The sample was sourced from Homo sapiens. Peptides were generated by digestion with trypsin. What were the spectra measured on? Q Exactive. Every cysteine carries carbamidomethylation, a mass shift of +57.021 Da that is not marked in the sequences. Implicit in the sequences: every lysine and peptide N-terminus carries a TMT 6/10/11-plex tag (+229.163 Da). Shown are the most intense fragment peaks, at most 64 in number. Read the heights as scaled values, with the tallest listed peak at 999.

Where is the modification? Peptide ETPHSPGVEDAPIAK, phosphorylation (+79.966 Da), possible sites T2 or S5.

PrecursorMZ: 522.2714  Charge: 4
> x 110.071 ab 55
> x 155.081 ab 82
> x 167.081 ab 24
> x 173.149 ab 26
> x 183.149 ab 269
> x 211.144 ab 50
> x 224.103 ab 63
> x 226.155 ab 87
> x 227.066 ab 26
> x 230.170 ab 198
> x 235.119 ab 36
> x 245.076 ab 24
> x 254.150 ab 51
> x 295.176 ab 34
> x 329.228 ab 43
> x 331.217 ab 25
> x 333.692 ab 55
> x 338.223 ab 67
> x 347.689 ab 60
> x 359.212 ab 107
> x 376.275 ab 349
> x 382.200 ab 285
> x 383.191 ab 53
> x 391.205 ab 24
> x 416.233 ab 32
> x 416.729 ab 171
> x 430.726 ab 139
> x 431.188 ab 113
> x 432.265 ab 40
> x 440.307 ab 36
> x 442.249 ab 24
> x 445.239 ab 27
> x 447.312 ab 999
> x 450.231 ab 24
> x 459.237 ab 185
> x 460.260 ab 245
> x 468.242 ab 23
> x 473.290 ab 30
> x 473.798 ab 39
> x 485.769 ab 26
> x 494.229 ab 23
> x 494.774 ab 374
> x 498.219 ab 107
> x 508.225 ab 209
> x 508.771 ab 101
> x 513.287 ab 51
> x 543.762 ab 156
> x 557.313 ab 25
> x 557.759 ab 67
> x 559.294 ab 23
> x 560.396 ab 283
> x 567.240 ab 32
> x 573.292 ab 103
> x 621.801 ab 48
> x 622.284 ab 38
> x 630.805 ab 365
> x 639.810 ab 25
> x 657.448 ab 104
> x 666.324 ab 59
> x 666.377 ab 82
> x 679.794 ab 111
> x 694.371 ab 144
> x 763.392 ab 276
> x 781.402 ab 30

b4++ at 347.689, b2 at 460.260 and b4 at 694.371: consistent with S5, not with T2. The modified site is S5, giving ETPHS[Phospho]PGVEDAPIAK.

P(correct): 99%
Ion assignments: {"y1": 376.275, "y2": 447.312, "y3": 560.396, "y4": 657.448, "y4++": 329.228, "y12++++": 383.191, "b1": 359.212, "b2": 460.260, "b3": 557.313, "b4": 694.371, "b4++": 347.689, "b5++": 431.188, "b7++": 508.225, "b8++": 557.759, "b9++": 622.284, "b10++": 679.794, "b2-H2O": 442.249, "b5-H3PO4": 763.392, "b5-H3PO4++": 382.200, "b6-H3PO4++": 430.726, "b7-H3PO4++": 459.237, "b8-H3PO4++": 508.771, "b9-H3PO4++": 573.292, "b10-H3PO4++": 630.805, "b11-H3PO4++": 666.324, "a1": 331.217, "a2": 432.265, "a4": 666.377, "int(PG)": 155.081, "int(PI-CO)": 183.149, "int(PI)": 211.144, "int(ED-H2O)": 227.066, "int(PH)": 235.119, "int(ED)": 245.076, "int(PGV)": 254.150, "int(PGVED)": 498.219, "immonium H": 110.071, "cleaved tag": 230.170}